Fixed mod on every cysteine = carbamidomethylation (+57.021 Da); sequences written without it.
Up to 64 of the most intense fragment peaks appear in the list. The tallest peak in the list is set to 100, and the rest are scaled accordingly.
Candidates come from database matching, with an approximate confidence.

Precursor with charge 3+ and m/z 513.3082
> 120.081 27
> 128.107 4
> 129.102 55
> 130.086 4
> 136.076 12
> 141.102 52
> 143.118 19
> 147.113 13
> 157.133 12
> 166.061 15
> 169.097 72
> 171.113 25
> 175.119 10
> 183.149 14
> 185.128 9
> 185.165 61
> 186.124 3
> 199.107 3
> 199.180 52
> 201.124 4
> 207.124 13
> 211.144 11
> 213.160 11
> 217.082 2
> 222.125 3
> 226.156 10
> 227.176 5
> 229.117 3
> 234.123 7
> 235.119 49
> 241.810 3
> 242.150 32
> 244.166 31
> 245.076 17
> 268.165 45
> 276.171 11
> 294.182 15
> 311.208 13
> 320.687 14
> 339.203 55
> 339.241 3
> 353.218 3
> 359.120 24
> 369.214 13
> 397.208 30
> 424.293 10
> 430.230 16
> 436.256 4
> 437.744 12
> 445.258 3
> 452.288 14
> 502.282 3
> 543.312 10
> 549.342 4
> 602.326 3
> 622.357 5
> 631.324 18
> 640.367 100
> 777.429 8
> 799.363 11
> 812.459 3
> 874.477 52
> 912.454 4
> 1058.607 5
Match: not identified
Precursor neutral mass: 1536.903 Da

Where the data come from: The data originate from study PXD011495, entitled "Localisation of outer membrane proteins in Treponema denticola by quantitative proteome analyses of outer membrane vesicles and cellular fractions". The sample analysed here came from Treponema denticola ATCC 35405. Label-free proteomics of Treponema denticola outer membrane vesicles and cellular fractions to localise outer membrane proteins and lipoproteins. Whole cell samples are compared with other fractions across replicates. The sample: strain: ATCC 35405. Digestion protease: trypsin. Acquisition instrument: Q Exactive.